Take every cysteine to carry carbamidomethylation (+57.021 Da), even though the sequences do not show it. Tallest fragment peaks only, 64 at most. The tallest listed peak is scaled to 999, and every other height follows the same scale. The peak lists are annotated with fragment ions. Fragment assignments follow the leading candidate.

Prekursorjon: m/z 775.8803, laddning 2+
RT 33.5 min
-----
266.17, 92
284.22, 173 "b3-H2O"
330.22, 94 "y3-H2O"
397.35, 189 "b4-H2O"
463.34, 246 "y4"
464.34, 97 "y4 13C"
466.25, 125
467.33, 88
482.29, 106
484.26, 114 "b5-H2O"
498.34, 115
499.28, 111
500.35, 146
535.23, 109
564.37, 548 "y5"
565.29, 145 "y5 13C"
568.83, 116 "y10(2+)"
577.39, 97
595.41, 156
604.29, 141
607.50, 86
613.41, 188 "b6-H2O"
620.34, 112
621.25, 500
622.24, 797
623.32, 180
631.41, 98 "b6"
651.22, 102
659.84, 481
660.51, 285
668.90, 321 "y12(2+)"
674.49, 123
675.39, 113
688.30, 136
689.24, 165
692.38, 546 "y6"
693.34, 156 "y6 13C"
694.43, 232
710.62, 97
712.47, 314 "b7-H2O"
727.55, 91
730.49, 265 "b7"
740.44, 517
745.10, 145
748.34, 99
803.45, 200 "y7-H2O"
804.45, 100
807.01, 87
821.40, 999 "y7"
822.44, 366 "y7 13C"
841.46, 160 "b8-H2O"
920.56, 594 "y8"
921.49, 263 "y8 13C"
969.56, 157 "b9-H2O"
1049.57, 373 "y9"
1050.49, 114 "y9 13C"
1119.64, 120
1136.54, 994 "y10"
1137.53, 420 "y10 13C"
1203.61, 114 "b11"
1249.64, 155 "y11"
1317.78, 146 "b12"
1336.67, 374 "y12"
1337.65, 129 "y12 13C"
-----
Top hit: ITSISEVEQTDNSK (0.99)
Chemical formula: C63H107N17O28 | Precursor mass error: -0.7 ppm | Share of listed intensity explained: 61% | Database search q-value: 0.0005 | Precursor neutral mass: 1549.746 Da

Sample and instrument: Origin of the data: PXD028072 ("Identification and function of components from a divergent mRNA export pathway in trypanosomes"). In terms of species, the sample is from Trypanosoma cruzi Dm28c. Sample details: strain: Dm28c; treatment: pull-down bait TceIF4AIII. Protein cleavage by trypsin. Instrument for these spectra: LTQ Orbitrap XL ETD. The fragment scans are low resolution (about ±0.5 m/z).